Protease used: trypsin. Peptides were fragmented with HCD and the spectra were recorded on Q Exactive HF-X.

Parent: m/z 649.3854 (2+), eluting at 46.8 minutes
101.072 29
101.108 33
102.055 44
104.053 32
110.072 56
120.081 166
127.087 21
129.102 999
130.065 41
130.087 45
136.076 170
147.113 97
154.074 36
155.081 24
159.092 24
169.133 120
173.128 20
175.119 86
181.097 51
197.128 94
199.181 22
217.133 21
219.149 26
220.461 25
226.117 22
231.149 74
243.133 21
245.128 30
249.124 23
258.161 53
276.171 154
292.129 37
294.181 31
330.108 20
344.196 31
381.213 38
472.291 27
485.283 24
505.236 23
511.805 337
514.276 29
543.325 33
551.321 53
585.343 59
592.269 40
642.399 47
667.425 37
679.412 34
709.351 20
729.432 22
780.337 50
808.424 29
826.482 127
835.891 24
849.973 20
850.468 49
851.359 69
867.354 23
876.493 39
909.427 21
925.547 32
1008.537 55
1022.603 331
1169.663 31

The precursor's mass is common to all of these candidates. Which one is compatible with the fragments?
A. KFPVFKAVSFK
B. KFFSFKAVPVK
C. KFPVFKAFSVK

KFPVFKAVSFK, choice A. b and y ions that find a matching peak: 13 for A, 6 for B and 11 for C.

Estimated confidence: 0.99
Ion assignments: 147.113 is y1; 294.181 is y2; 381.213 is y3; 551.321 is y5; 679.412 is y6; 826.482 is y7; 925.547 is y8; 1022.603 is y9; 511.805 is y9²⁺; 1169.663 is y10; 585.343 is y10²⁺; 276.171 is b2; 472.291 is b4; 129.102 is y1-H2O; 130.087 is y1-NH3; 258.161 is b2-H2O; 101.108 is a1; 344.196 is internal FPV; 543.325 is internal PVFKA; 642.399 is internal PVFKAV; 120.081 is imm(F)